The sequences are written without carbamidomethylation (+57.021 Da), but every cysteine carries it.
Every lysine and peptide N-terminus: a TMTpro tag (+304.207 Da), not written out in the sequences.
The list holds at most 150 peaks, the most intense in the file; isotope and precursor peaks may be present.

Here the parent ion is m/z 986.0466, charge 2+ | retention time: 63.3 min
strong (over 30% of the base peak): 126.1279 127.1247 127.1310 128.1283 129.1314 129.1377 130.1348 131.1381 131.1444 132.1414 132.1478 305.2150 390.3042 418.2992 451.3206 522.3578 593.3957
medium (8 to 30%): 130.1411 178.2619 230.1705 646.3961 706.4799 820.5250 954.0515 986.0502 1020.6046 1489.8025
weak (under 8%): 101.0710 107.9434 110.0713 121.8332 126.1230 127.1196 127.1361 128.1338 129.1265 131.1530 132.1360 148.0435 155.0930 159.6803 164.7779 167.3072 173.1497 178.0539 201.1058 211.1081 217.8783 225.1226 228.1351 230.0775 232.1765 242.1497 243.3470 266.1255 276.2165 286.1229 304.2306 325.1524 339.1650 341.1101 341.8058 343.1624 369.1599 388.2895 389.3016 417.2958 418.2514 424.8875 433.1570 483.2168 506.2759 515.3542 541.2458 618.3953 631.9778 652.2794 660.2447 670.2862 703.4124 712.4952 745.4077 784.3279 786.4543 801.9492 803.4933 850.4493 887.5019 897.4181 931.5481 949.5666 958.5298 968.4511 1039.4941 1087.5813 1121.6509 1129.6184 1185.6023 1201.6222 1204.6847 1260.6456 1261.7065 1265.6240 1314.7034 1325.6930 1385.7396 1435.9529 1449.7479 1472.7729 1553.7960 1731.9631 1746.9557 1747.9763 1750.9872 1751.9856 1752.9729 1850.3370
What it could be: {"LPMGM[+15.9949]TAENLAAK": 0.99}
Modified residues: oxidation on M5 | Theoretical neutral mass: 1970.0826 Da | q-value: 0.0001 | Species: Mus musculus | Order not shown by the fragments: none
Marked peaks: {"126.1230": "reporter ion", "126.1279": "reporter ion", "127.1196": "reporter ion", "127.1247": "reporter ion", "127.1310": "reporter ion", "127.1361": "reporter ion", "128.1283": "reporter ion", "128.1338": "reporter ion", "129.1265": "reporter ion", "129.1314": "reporter ion", "129.1377": "reporter ion", "130.1348": "reporter ion", "130.1411": "reporter ion", "131.1381": "reporter ion", "131.1444": "reporter ion", "132.1360": "reporter ion", "132.1414": "reporter ion", "132.1478": "reporter ion", "228.1351": "int NL", "286.1229": "int PMG", "305.2150": "intact tag", "390.3042": "a1", "418.2992": "b1", "433.1570": "int PMGM[+15.9949]", "451.3206": "y1", "515.3542": "b2", "522.3578": "y2", "593.3957": "y3", "618.3953": "a3", "646.3961": "b3", "703.4124": "b4", "706.4799": "y4", "786.4543": "b5-CH4SO", "803.4933": "y5-NH3", "820.5250": "y5", "850.4493": "b5", "887.5019": "b6-CH4SO", "931.5481": "y6-H2O", "949.5666": "y6", "954.0515": "precursor-CH4SO++", "986.0502": "precursor++", "1020.6046": "y7", "1087.5813": "b8-CH4SO", "1121.6509": "y8", "1201.6222": "b9-CH4SO", "1204.6847": "y9-CH4SO", "1261.7065": "y10-CH4SO", "1265.6240": "b9", "1314.7034": "b10-CH4SO", "1385.7396": "b11-CH4SO", "1449.7479": "b11", "1489.8025": "y12-CH4SO", "1553.7960": "y12"}

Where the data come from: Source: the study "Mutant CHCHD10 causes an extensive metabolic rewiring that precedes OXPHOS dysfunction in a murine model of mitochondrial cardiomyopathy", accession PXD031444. Sample source (organism): Mus musculus. Sample details: material: heart. The proteins underwent trypsin digestion. Fragment spectra were generated by HCD and measured on Orbitrap Fusion Lumos.